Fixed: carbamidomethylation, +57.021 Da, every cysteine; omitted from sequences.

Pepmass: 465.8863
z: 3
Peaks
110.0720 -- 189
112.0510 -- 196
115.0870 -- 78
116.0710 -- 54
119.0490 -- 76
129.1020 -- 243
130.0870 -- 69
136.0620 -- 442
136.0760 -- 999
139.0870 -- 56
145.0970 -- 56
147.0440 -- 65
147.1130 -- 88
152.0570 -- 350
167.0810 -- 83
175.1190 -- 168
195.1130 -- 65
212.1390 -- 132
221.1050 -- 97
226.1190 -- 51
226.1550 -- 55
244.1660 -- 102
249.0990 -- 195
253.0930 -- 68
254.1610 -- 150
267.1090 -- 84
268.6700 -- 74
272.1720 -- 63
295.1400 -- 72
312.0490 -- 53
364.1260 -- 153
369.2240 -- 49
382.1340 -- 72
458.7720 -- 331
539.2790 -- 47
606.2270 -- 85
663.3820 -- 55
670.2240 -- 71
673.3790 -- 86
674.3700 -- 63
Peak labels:
- 110.0720: imm. H
- 129.1020: y1-H2O
- 130.0870: y1-NH3
- 147.1130: y1
- 226.1550: y2-H2O
- 244.1660: y2
- 249.0990: b2-H2O
- 267.1090: b2
- 364.1260: b3-H2O
- 382.1340: b3
- 458.7720: y9-H3PO4^2
- 663.3820: y7-H3PO4
Best match: EHDPRPPS(ph)VGPK (confidence 90%)
Modifications: phosphorylation on S8 | Calculated mass: 1394.6344 Da | Mass error: +1.9 ppm | Share of listed intensity explained: 30% | Neutral mass: 1394.637 Da

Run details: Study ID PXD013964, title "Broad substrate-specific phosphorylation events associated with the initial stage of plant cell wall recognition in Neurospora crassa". The specimen is from Neurospora crassa. Sample details: strain: FGSC 2489; genotype: wild type; medium: Vogel's salts, pre-grown on 2% sucrose; treatment: cellobiose; dose: 0.5%; time: 2 minute; extract: IMAC phosphopeptide enrichment. Peptides were produced with trypsin as the protease. Measured on Q Exactive.